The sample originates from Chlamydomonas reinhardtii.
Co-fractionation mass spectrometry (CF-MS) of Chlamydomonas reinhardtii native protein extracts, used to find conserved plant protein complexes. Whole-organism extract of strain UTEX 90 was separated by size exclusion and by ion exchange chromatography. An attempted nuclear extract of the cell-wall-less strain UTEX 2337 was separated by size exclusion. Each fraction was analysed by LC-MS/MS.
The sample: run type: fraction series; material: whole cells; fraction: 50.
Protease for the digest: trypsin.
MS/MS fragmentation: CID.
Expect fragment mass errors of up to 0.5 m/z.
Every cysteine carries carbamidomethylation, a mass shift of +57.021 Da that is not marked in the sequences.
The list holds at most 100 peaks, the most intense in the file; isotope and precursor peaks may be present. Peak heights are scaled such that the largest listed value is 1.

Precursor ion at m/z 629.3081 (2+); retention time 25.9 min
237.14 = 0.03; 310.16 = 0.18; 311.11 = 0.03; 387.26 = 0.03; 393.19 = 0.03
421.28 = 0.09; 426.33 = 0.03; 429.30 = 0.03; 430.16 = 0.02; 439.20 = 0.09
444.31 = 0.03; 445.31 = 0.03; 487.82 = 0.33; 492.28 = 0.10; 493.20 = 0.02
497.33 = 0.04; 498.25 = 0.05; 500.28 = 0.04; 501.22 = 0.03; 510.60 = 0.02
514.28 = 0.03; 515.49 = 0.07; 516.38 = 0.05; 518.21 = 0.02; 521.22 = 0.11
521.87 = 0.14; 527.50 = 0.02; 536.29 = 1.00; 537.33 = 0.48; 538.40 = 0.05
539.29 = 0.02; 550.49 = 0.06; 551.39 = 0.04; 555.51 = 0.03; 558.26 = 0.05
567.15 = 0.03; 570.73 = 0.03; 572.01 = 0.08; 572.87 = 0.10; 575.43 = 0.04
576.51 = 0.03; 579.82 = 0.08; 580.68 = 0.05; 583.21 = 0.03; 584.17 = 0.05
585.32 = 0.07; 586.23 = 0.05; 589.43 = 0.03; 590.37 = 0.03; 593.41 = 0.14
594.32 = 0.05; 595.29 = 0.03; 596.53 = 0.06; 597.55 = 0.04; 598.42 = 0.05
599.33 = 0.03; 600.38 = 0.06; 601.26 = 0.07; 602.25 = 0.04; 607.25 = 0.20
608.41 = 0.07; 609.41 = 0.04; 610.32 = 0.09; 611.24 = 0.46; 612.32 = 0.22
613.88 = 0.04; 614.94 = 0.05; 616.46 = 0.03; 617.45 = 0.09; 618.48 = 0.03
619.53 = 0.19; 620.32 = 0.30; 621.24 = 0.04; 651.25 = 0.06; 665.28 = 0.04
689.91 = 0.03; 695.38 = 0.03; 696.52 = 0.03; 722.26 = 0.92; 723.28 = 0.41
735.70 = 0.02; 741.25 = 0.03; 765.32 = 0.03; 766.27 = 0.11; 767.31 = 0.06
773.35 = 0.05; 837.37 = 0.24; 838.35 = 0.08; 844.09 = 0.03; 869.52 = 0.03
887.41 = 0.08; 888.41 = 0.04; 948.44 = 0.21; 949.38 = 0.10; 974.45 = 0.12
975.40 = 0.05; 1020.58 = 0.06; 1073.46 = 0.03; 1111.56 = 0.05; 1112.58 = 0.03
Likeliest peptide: IAVHADDPEYK
Estimated confidence: 99%
Lower-ranked matches: none close
Elemental formula: C56H84N14O19; Calculated monoisotopic mass: 1256.6037 Da; Bond coverage: 10 of 10; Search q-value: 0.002; Organism: Chlamydomonas reinhardtii; Precursor neutral mass: 1256.602 Da; Termini: one end was not made by the enzyme
Identified fragments: 310.16 y(2); 421.28 b(4); 439.20 y(3); 487.82 y(8)^2+; 492.28 b(5); 493.20 b(5) isotope; 518.21 y(4)-18; 536.29 y(4); 572.87 y(10)^2+; 607.25 b(6); 608.41 b(6) isotope; 620.32 precursor-18^2+; 651.25 y(5); 722.26 b(7); 723.28 b(7) isotope; 766.27 y(6); 767.31 y(6) isotope; 837.37 y(7); 838.35 y(7) isotope; 948.44 b(9); 949.38 b(9) isotope; 974.45 y(8); 975.40 y(8) isotope; 1073.46 y(9); 1111.56 b(10); 1112.58 b(10) isotope